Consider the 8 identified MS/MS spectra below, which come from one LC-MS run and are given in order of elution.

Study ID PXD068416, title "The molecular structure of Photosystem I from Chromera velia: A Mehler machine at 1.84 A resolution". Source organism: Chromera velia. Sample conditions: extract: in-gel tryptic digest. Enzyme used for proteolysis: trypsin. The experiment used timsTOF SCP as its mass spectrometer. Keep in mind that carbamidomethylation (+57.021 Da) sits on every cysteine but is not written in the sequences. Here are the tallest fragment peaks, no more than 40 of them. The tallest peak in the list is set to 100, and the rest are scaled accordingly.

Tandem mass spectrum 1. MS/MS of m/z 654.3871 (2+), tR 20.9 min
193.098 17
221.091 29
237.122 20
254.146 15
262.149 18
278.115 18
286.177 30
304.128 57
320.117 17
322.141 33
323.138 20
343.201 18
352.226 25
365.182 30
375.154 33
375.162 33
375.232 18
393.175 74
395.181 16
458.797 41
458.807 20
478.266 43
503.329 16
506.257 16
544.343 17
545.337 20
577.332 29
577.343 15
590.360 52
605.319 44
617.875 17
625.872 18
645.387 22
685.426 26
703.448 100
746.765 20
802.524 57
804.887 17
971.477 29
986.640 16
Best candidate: GYTALVLSKISR
Conf.: 99%
Chemical formula: C59H102N16O17 | Intensity explained: 71% | Residues the ladder does not order: S11-R12
Labelled peaks:
  193.098 a2
  221.091 b2
  262.149 y2
  286.177 internal TAL
  304.128 b3-H2O
  322.141 b3
  352.226 y6^2
  365.182 a4
  375.162 b4-H2O
  375.232 y3
  393.175 b4
  478.266 a5
  503.329 y4
  506.257 b5
  544.343 y10^2
  577.332 a6
  590.360 y5
  605.319 b6
  625.872 y11^2
  645.387 p-H2O^2
  685.426 y6-H2O
  703.448 y6
  802.524 y7
  986.640 y9

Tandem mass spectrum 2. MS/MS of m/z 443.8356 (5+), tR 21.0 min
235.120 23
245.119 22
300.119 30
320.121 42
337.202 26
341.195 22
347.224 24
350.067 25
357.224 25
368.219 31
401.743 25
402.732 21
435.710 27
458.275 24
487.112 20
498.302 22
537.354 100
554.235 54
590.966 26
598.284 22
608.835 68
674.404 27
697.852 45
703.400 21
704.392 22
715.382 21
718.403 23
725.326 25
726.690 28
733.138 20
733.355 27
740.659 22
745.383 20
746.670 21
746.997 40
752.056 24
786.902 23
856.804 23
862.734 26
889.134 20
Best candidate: IRPVAHQIWDPHFGDALSR
Conf.: 90%
Chemical formula: C101H151N31O26 | Intensity explained: 28% | Residues the ladder does not order: I1-A5, W9-D10, P11-R19
Labelled peaks:
  357.224 y3-H2O
  401.743 b7^2
  458.275 b8^2
  537.354 b5
  554.235 internal PHFGD
  608.835 b10^2
  674.404 b6

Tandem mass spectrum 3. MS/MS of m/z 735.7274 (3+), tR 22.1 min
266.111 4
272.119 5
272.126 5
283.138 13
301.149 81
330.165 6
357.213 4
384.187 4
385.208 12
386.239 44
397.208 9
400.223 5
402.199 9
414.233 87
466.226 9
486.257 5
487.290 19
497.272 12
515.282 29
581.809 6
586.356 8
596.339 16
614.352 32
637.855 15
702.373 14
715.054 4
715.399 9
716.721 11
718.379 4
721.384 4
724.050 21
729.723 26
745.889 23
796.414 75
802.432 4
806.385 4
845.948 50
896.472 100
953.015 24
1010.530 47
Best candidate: GKDITVTSELSTTQRLWNR
Conf.: 90%
Chemical formula: C94H157N29O32 | Intensity explained: 88% | Residues the ladder does not order: L10-R19
Labelled peaks:
  283.138 b3-H2O
  301.149 b3
  330.165 internal DIT
  357.213 internal KDI
  386.239 a4
  397.208 b4-NH3
  414.233 b4
  487.290 a5
  497.272 b5-H2O
  515.282 b5
  586.356 a6
  596.339 b6-H2O
  614.352 b6
  637.855 y10^2
  702.373 y11^2
  715.399 b7
  716.721 y18^3
  729.723 p-H2O^3
  745.889 y12^2
  796.414 y13^2
  802.432 b8
  845.948 y14^2
  896.472 y15^2
  953.015 y16^2
  1010.530 y17^2

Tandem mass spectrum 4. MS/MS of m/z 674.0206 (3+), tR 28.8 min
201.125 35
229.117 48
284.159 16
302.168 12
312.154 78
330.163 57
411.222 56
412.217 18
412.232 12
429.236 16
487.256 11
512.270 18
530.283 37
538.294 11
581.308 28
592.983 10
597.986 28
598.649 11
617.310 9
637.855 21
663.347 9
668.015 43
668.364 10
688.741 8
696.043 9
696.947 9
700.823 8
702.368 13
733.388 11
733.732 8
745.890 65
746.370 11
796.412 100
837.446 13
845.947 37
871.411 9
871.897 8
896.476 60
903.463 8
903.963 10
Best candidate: DITVTSELSTTQRLWNR
Conf.: 90%
Chemical formula: C86H142N26O30 | Intensity explained: 80% | Residues the ladder does not order: D1-I2, S9-R17
Labelled peaks:
  201.125 a2
  229.117 b2
  302.168 a3
  312.154 b3-H2O
  330.163 b3
  411.222 b4-H2O
  429.236 b4
  512.270 b5-H2O
  530.283 b5
  581.308 y9^2
  597.986 y15^3
  617.310 b6
  637.855 y10^2
  668.015 p-H2O^3
  702.368 y11^2
  745.890 y12^2
  746.370 b7
  796.412 y13^2
  837.446 y14-NH3^2
  845.947 y14^2
  896.476 y15^2

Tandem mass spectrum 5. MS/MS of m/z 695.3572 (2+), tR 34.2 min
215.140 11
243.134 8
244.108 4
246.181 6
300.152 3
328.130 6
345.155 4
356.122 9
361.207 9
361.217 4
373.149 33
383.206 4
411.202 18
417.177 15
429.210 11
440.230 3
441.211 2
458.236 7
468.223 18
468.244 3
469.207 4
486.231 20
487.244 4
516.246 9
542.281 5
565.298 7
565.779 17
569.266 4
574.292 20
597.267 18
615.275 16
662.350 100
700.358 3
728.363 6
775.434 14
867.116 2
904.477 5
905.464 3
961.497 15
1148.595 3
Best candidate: ELWGEIPGFDVK
Conf.: 99%
Chemical formula: C66H96N14O19 | Intensity explained: 85% | Residues the ladder does not order: E1-L2, G8-F9, V11-K12
Labelled peaks:
  215.140 a2
  243.134 b2
  244.108 internal WG
  246.181 y2
  361.207 y3
  373.149 internal WGE
  411.202 b3-H2O
  417.177 internal PGFD
  429.210 b3
  458.236 a4
  468.223 b4-H2O
  486.231 b4
  516.246 internal PGFDV
  565.298 y5
  565.779 y10-NH3^2
  574.292 y10^2
  597.267 b5-H2O
  615.275 b5
  662.350 y6
  728.363 b6
  775.434 y7
  904.477 y8
  961.497 y9

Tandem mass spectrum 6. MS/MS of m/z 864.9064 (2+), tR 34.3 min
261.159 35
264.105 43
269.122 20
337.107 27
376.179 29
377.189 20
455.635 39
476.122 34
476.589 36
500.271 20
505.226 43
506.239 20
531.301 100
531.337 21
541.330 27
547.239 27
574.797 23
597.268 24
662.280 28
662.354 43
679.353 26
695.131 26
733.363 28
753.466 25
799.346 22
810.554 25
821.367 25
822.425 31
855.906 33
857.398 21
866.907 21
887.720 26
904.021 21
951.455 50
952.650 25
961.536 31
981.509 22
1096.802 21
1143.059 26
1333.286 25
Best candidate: LFDESSVCLM[+15.9949]GWLR
Conf.: 90%
Chemical formula: C76H117N19O23S2 | Intensity explained: 26% | Residues the ladder does not order: L1-F2, S5-V7, C8-M10, G11-R14
Labelled peaks:
  261.159 b2
  376.179 b3
  505.226 b4
  531.301 y4
  799.346 y13-H2O^2
  855.906 p-H2O^2
  951.455 y7

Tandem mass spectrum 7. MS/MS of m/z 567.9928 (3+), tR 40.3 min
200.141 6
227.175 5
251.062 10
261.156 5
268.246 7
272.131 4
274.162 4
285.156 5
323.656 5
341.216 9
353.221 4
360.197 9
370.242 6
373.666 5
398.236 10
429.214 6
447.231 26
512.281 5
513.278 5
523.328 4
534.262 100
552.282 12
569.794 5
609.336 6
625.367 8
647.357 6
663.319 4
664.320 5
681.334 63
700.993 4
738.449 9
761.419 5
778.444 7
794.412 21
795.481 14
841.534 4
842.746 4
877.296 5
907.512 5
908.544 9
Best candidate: ILNLGNLGLLFSSANR
Conf.: 99%
Chemical formula: C76H128N22O22 | Intensity explained: 72% | Residues the ladder does not order: L4-N6, A14-R16
Labelled peaks:
  227.175 b2
  272.131 y2-NH3
  285.156 internal NLG
  341.216 b3
  360.197 y3
  398.236 internal LNLG
  429.214 y4-H2O
  447.231 y4
  534.262 y5
  625.367 b6
  663.319 y6-H2O
  681.334 y6
  738.449 b7
  778.444 b8-NH3
  794.412 y7
  795.481 b8
  907.512 y8
  908.544 b9

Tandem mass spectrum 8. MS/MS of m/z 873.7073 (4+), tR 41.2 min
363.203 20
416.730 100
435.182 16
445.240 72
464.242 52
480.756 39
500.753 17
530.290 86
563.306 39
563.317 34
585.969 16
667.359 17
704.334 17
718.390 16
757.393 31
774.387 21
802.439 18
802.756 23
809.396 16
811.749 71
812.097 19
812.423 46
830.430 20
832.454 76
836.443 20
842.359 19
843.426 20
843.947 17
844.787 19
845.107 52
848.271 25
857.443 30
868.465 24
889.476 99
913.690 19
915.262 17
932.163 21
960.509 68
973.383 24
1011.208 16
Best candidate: GKYVLGQFDHLAEQVSLLVDGYVAGPTAVTTSR
Conf.: 90%
Chemical formula: C157H247N41O49 | Intensity explained: 59% | Residues the ladder does not order: G1-V15, S16-G21, P26-A28, T31-R33
Labelled peaks:
  363.203 y3
  416.730 y8^2
  445.240 y9^2
  464.242 y4
  480.756 y10^2
  530.290 y11^2
  563.317 y5
  757.393 b21^3
  811.749 b22^3
  832.454 y8
  843.426 b15^2
  844.787 b23^3
  868.465 b24^3
  889.476 y9
  960.509 y10